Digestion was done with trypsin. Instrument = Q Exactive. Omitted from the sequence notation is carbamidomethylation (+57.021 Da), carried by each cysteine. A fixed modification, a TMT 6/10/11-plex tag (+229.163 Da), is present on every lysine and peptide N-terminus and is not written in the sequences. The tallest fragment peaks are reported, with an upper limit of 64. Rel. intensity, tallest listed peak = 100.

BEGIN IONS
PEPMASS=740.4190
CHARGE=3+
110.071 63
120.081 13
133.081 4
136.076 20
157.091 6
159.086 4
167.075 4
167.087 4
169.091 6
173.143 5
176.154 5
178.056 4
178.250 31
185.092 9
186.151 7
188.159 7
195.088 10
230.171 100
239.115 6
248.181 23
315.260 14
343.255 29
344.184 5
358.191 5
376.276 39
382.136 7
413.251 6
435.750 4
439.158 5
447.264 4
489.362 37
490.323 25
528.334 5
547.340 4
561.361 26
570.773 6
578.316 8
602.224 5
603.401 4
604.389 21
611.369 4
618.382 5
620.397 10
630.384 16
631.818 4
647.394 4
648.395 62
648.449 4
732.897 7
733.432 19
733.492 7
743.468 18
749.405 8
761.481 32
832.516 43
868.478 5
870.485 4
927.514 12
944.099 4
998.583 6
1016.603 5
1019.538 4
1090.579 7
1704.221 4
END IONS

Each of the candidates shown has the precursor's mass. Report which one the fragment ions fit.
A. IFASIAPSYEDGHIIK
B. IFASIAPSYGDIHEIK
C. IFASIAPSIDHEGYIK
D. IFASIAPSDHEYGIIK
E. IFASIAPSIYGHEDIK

E, sequence IFASIAPSIYGHEDIK.

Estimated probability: 99%
Peak annotations: tag ion at 230.171 | imm(H) at 110.071 | b4 at 648.395 | b6 at 832.516 | y1 at 376.276 | y2 at 489.362 | b5 at 761.481 | b1 at 343.255 | b3 at 561.361 | b2 at 490.323 | y3 at 604.389 | imm(Y) at 136.076 | y4 at 733.432 | b5-H2O at 743.468 | b4-H2O at 630.384 | a1 at 315.260 | imm(F) at 120.081 | y6 at 927.514 | a4 at 620.397 | internal GH at 195.088 | internal PS at 185.092 | internal HED at 382.136 | y7 at 1090.579 | b8-H2O at 998.583 | internal GHED at 439.158 | b8 at 1016.603 | y5 at 870.485 | y5 2+ at 435.750